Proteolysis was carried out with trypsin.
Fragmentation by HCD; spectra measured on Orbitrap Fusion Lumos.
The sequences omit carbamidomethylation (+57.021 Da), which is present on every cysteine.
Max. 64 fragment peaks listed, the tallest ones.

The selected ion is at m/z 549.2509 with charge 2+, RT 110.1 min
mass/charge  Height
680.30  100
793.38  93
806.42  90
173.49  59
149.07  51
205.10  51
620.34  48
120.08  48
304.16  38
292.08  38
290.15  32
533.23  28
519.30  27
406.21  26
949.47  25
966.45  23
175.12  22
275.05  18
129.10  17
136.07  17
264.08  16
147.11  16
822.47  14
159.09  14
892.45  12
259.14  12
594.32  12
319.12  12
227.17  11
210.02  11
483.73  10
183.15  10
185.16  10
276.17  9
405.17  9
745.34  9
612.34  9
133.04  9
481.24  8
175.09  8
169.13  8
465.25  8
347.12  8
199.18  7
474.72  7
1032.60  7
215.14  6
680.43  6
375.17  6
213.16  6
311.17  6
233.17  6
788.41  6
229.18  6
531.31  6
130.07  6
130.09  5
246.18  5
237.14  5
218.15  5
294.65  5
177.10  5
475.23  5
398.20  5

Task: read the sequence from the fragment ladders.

Since the precursor at m/z 549.2509 has charge 2+, its neutral mass is 1096.487 Da.

y ladder as read from the C-terminus, with water plus a proton (19.018) as the base:
y1 147.11: +128.09 = K
y2 246.18: +99.07 = V
y3 406.21: +160.03 = C(+57.02)
y4 519.30: +113.09 = L/I
y5 620.34: +101.04 = T
y6 806.42: +186.08 = W
y7 966.45: +160.03 = C(+57.02)
MH+ exceeds the last y ion by 131.04, corresponding to M

Peptide match MCWTLCVK; calc. mass 1096.487 Da. Note that the steps do not separate L from I.

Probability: 99%
Matched peaks:
147.11,y1
246.18,y2
406.21,y3
519.30,y4
620.34,y5
806.42,y6
966.45,y7
483.73,y7 2+
292.08,b2
129.10,y1-H2O
130.09,y1-NH3
788.41,y6-H2O
474.72,y7-H2O 2+
264.08,a2
375.17,internal TLC
133.04,immonium C(cam)
159.09,immonium W
Another precursor seems to contribute: FGVLFQDDR/2 at m/z 548.77, with y1 175.12, b2 205.10, y2 290.15, b3 304.16, y3 405.17, y4 533.23, y5 680.30, y6 793.38, y7 892.45, y8 949.47